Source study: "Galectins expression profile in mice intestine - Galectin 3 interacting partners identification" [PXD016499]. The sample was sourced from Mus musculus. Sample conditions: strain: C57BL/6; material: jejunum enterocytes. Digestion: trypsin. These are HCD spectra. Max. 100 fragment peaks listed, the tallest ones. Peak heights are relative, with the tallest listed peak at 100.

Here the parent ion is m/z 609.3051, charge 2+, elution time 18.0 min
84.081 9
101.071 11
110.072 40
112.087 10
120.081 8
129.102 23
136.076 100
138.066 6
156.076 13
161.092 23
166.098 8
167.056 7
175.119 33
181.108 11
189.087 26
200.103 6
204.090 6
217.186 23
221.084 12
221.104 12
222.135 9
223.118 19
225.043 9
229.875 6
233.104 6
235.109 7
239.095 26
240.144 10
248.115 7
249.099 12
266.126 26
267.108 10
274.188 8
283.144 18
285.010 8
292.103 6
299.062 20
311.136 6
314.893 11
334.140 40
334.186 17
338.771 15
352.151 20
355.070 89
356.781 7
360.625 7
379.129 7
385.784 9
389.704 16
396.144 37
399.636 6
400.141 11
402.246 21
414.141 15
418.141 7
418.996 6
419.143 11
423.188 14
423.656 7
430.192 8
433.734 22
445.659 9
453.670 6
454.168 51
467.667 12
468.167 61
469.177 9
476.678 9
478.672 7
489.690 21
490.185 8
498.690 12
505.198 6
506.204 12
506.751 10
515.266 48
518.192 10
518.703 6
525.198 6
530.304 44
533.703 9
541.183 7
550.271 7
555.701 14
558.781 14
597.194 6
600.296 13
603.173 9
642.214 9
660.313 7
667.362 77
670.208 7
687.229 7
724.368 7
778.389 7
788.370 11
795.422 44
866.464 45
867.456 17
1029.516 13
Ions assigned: y1 175.119 | y2 274.188 | y3 402.246 | y4 530.304 | y5 667.362 | y5^2 334.186 | y6 795.422 | y7 866.464 | y7^2 433.734 | y8 1029.516 | y8^2 515.266 | y9^2 558.781 | b2 189.087 | b3 352.151 | b4 423.188 | y6-17 778.389 | y6-17^2 389.704 | y8-17^2 506.751 | y9-17^2 550.271 | b3-18 334.140 | a2 161.092 | parent-18^2 600.296 | AQ internal 200.103 | YA internal 235.109 | QH internal 266.126 | immonium Q 101.071 | immonium H 110.072 | immonium R-17 112.087 | immonium Y 136.076
Interpretation: TSYAQHQQVR [99%]
Molecular formula: C51H80N18O17; Calculated monoisotopic mass: 1216.5949 Da; Error: +0.6 ppm; Intensity explained: 45%; Backbone bonds with an ion: 9 of 9; Precursor neutral mass: 1216.596 Da; Stretches of unproven order: none